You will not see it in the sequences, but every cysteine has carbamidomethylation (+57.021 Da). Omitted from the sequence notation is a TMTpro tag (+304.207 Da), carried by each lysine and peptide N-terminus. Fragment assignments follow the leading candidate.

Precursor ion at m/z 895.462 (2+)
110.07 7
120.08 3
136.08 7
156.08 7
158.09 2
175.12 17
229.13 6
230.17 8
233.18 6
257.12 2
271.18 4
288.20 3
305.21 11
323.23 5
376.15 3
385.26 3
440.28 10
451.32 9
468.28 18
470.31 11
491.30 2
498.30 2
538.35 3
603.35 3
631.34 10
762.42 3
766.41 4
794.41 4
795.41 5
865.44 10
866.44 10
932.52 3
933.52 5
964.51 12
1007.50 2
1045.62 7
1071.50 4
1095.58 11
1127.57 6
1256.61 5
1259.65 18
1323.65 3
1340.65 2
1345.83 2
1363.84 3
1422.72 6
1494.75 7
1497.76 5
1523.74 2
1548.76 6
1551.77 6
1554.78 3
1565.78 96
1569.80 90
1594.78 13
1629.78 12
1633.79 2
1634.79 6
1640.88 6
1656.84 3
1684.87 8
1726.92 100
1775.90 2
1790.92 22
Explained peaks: 468.28 = b1+, 175.12 = y1+, 964.51 = b5+, 470.31 = y4-CH4SO+, 305.21 = cleaved tag, 1095.58 = y9-CH4SO+, 866.44 = b4+ isotope, 631.34 = b2+, 440.28 = a1+, 865.44 = b4+, 136.08 = imm(Y), 1127.57 = b6+, 1256.61 = b7+, 794.41 = b3+, 766.41 = a3+, 271.18 = y2-NH3+, 762.42 = y6-CH4SO+, 603.35 = a2+, 288.20 = y2+, 932.52 = y8-CH4SO+, 158.09 = y1-NH3+
Possible identities:
  YYYAVYEM[Oxidation]VLR [99%]
Mods: oxidation on M8
Chemical formula: C79[13C]7H125N15[15N]2O22S
Theoretical neutral mass: 1788.9081 Da
Bond coverage: 9 of 10
Order taken from the database: M8-V9

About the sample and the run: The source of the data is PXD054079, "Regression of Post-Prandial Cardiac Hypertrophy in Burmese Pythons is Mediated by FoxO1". Species: Python bivittatus. Experimental condition: material: heart ventricle tissue; mixed: pooled feeding timepoints (TMT multiplex). The protease used was trypsin. The instrument was Q Exactive HF-X. Charge deconvolution was applied to those fragments whose charge was readable.